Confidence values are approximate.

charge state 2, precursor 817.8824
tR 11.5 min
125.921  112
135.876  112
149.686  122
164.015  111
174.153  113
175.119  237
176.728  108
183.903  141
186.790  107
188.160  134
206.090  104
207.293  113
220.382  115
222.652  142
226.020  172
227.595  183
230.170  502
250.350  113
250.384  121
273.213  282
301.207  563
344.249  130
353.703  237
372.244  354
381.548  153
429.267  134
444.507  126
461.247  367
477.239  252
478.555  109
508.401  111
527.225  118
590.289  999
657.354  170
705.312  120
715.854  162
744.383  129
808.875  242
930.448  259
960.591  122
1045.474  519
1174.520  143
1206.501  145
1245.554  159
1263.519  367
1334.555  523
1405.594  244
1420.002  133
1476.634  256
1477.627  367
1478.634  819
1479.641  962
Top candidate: [TMT6plex]-AAGGGGGSGEDEAQSR [99%]
Formula: C60[13C]4H104N21[15N]O28
Explained intensity: 50%
Bonds covered: 10 of 15
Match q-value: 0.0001
Source protein: Golgi phosphoprotein 3 (Golph3, Q9CRA5)
What each peak is: y1 = 175.119, whole tag = 230.170, a1 = 273.213, b1 = 301.207, a2 = 344.249, b2 = 372.244, b3 = 429.267, y4 = 461.247, y5 = 590.289, b7 = 657.354, y6 = 705.312, b8 = 744.383, parent-H2O++ = 808.875, b10 = 930.448, b11 = 1045.474, b12 = 1174.520, y13 = 1206.501, b13 = 1245.554, y14 = 1263.519, y15 = 1334.555

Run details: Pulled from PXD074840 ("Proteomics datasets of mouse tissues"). The sample is from Mus musculus. Experimental condition: strain: C57BL/6N; sex: male and female mixed in TMT set. The proteins underwent trypsin digestion. The instrument was Orbitrap Exploris 240, and the fragmentation method was HCD.